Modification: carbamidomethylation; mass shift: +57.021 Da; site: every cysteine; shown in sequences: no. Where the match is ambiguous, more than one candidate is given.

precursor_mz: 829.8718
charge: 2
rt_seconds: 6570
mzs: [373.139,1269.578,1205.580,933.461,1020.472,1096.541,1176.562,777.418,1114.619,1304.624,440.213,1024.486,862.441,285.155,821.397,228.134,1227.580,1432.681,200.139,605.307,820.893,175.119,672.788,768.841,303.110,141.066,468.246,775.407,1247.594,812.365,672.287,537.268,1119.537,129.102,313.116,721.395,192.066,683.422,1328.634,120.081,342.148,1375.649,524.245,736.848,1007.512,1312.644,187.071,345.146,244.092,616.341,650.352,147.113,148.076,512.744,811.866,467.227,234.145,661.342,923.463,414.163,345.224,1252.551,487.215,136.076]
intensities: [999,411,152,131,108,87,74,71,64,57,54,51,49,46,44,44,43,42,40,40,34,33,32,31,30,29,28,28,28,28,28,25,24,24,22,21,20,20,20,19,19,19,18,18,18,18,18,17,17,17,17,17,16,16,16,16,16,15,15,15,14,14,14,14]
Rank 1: GEGSTMYASGLHSFSK, 90%
Modified residues: none; Theoretical neutral mass: 1657.7406 Da; Precursor error: -7.0 ppm; Precursor neutral mass: 1657.729 Da
Peak annotations: 1096.54 (y10); 862.44 (y8); 1227.58 (y11); 605.31 (y5); 468.25 (y4); 775.41 (y7); 129.10 (y1-H2O); 313.12 (b4-H2O); 1328.63 (y12); 120.08 (imm. F); 736.85 (y14^2+); 187.07 (b2); 244.09 (b3); 147.11 (y1); 234.15 (y2); 414.16 (b5-H2O); 136.08 (imm. Y)

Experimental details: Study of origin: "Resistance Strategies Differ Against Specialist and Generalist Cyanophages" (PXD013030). Experimental condition: organism: Synechococcus; treatment: uninfected. Protease: trypsin. Which instrument and fragmentation? Q Exactive and HCD.